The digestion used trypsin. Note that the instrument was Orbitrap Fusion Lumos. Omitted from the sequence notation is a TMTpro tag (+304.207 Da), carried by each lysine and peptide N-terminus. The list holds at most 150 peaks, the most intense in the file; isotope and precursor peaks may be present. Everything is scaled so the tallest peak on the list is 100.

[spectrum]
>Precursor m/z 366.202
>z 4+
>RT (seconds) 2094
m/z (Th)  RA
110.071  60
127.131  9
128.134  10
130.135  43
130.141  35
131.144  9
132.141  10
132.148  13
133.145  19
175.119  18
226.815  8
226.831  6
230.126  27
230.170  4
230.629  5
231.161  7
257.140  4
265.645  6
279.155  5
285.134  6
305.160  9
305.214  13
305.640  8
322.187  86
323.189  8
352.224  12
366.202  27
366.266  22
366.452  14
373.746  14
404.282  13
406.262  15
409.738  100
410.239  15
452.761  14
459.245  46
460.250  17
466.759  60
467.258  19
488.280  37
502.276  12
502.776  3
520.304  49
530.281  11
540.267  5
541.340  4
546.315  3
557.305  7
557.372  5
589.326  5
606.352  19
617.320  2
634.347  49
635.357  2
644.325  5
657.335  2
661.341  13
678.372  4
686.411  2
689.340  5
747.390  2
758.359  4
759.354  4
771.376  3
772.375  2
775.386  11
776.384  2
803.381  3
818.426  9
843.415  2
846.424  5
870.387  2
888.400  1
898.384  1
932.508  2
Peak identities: 175.119 y1, 322.187 y2, 459.245 y3, 230.126 y3++, 530.281 y4, 265.645 y4++, 644.325 y5, 759.354 y6, 888.400 y7, 231.161 b1++, 352.224 b3++, 409.738 b4++, 932.508 b5, 466.759 b5++, 502.276 b6++, 305.160 y2-NH3, 870.387 y7-H2O, 557.372 b2-NH3, 686.411 b3-NH3, 366.202 prec++++, 257.140 HF-CO internal, 285.134 HF internal, 110.071 imm(H), 305.214 cleaved tag, 127.131 tag reporter, 128.134 tag reporter, 130.135 tag reporter, 130.141 tag reporter, 131.144 tag reporter, 132.141 tag reporter, 132.148 tag reporter, 133.145 tag reporter, 230.629 y3++ isotope, 323.189 y2 isotope, 366.452 prec++++ isotope, 410.239 b4++ isotope, 460.250 y3 isotope, 467.258 b5++ isotope, 502.776 b6++ isotope
Leading candidate: RIEDNAHFR
Match confidence: 99%
Next best: none found
Elemental formula: C57[13C]7H101N19[15N]2O18
Theoretical neutral mass: 1460.7809 Da
Bond coverage: 8 of 8
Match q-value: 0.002
Measured neutral mass: 1460.779 Da
Termini: one end was not made by the enzyme
Order taken from the database: none